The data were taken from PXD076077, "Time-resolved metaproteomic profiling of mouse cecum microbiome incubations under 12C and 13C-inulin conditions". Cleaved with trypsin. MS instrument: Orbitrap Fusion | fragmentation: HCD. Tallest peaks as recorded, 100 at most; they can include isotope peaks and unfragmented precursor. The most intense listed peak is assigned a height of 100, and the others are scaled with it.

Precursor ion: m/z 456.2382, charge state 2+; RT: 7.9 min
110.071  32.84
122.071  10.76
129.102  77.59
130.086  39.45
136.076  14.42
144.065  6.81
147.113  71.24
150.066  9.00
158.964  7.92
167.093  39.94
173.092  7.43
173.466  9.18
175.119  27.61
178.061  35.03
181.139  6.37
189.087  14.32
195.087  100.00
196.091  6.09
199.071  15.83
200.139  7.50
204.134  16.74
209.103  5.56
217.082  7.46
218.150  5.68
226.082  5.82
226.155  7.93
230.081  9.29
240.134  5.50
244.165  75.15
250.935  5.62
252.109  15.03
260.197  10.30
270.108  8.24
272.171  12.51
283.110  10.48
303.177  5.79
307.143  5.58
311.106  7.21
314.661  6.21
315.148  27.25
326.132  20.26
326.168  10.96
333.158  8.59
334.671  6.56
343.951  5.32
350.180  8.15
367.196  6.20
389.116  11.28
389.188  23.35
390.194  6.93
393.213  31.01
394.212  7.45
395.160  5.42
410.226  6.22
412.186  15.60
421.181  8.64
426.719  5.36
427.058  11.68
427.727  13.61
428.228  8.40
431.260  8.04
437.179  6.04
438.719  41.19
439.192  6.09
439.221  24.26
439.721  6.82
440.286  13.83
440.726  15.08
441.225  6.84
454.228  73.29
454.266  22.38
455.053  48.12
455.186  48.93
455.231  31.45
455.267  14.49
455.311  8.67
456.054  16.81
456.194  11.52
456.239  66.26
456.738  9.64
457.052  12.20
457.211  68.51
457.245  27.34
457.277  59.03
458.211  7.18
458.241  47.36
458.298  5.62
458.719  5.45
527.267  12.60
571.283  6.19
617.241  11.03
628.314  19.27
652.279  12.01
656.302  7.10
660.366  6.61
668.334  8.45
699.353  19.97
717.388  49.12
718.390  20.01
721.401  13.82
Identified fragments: y(1) +K 147.113; y(2) +I 260.197; y(4) +GN 431.260; y(6) +TQ 660.366; y(7) +G 717.388; y(8)(2+) +H 427.727; b(2) +GH 195.087; b(3) +G 252.109; b(7) 652.279; y(1)-H2O 129.102; y(1)-NH3 130.086; a(2) 167.093; precursor(2+) 456.239; Imm-H 110.071; b(2) M+1 196.091; y(8)(2+) M+1 428.228; precursor(2+) M+1 456.738; y(7) M+1 718.390
What it could be:
1. GHGTQGNIK: 99%
Formula: C37H62N14O13
Cleavages seen: 6 of 8
Observed mass: 910.462 Da